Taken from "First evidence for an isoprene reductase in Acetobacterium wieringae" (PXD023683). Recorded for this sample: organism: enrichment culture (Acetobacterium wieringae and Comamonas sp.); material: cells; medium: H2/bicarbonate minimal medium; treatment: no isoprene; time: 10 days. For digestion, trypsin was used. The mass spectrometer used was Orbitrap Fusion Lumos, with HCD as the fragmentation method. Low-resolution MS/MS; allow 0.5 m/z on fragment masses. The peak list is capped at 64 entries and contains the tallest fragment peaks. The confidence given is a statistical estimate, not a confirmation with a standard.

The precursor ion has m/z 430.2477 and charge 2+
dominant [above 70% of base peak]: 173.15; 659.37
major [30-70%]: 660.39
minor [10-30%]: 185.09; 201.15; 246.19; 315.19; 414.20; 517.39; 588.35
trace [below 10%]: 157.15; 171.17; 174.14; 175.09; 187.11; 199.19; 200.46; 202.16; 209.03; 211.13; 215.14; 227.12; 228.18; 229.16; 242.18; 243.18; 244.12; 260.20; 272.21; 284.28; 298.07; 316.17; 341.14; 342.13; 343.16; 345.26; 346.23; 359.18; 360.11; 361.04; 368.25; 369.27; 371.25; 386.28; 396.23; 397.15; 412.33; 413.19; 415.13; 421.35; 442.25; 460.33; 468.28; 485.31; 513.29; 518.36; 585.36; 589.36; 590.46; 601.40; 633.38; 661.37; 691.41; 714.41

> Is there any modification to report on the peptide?
No, none.

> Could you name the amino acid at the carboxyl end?
Lysine (K).

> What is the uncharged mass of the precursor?
858.481 Da, the result of (m/z minus 1.00728) times 2.

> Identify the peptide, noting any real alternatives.
SIAAGDVVK (confidence 99%)

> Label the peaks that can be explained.
| m/z | ion |
|---|---|
| 246.19 | y2 |
| 345.26 | y3 |
| 460.33 | y4 |
| 517.39 | y5 |
| 588.35 | y6 |
| 659.37 | y7 |
| 201.15 | b2 |
| 272.21 | b3 |
| 343.16 | b4 |
| 442.25 | y4-H2O |
| 173.15 | a2 |
| 244.12 | a3 |
| 315.19 | a4 |
| 518.36 | y5 isotope |
| 589.36 | y6 isotope |
| 660.39 | y7 isotope |